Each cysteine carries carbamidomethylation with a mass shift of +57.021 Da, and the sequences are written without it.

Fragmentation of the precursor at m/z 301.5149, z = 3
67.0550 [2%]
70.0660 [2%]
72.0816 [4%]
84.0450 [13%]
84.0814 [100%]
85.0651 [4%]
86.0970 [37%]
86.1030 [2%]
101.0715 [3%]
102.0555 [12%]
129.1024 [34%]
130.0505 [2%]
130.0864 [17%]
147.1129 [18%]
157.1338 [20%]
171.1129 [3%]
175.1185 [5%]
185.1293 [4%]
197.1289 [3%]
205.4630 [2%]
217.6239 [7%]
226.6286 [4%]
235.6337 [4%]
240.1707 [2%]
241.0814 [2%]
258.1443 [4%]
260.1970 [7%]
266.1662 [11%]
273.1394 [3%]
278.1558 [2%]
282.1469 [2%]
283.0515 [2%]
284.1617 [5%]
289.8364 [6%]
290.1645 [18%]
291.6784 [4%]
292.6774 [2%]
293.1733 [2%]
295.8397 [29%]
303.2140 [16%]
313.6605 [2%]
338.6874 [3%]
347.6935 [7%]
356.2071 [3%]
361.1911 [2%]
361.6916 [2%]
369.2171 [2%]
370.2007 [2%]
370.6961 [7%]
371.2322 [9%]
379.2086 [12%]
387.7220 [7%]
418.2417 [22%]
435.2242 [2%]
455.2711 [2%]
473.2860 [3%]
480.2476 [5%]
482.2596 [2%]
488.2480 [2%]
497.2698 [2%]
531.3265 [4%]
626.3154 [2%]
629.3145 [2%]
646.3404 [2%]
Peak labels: 147.1129 = y1 +K, 260.1970 = y2 +L, 646.3404 = y5 +EEQ, 387.7220 = y6^2+ +K, 129.1024 = b2^2+ +KK, 258.1443 = b4^2+ +EE, 130.0864 = y1-17, 371.2322 = y3-17, 629.3145 = y5-17, 379.2086 = y6-17^2+, 240.1707 = b2-17, 369.2171 = b3-17, 497.2698 = b4-18, 626.3154 = b5-17, 313.6605 = b5-17^2+, 370.2007 = b6-17^2+, 295.8397 = prec-17^3+, 84.0450 = immonium E-18, 84.0814 = immonium K-17, 86.0970 = immonium L/I, 101.0715 = immonium Q, 102.0555 = immonium E
Interpretation: KKEEQLK (almost certain)
Modifications: none | Molecular formula: C39H71N11O13 | Calculated monoisotopic mass: 901.5233 Da | Share of listed intensity explained: 60% | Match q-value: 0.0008 | Source protein: Splicing factor 3B subunit 6 (SF3B6, Q9Y3B4) | Observed mass: 901.523 Da

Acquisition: Species sampled: Homo sapiens. Sample details: material: cells; extract: anti-Flag immunoprecipitation. Peptides were produced with trypsin as the protease. Run on Q Exactive HF, fragmented with HCD.